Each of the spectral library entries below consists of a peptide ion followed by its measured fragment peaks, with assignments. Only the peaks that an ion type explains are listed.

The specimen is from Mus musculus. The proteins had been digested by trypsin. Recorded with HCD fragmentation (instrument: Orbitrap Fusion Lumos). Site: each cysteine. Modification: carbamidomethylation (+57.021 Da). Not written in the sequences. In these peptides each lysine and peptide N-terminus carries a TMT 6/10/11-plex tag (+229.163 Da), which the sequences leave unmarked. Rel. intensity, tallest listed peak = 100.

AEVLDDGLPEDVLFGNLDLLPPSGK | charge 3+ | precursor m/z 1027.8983
120.08 8 imm(F)
230.17 15 intact tag
309.19 7 y4^2+
342.13 27 internal-PED
357.72 9 y5^2+
376.28 19 y1
430.25 7 b2
433.30 6 y2
441.20 7 internal-PEDV
520.33 9 y3
529.32 7 b3
617.38 22 y4
714.43 100 y5
757.43 10 b5
827.52 7 y6
872.46 17 b6
929.48 32 b7
1014.57 20 a8
1042.56 86 b8
1383.68 18 b11
1482.75 8 b12
1595.83 8 b13
How sure: 99%

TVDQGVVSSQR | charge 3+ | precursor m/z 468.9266
158.09 7 y1-17
175.12 25 y1
186.09 6 internal-QG
216.10 7 internal-SQ
230.17 32 intact tag
286.15 12 y2-17
331.22 22 b1
373.18 6 y3-17
390.21 19 y3
402.29 6 a2
430.29 32 b2
460.21 6 y4-17
477.24 85 y4
545.31 90 b3
558.30 6 y5-18
576.31 100 y5
645.38 6 a4
673.37 27 b4
702.40 7 a5
713.37 9 b5-17
730.39 91 b5
801.47 8 a6
829.46 10 b6
How sure: 99%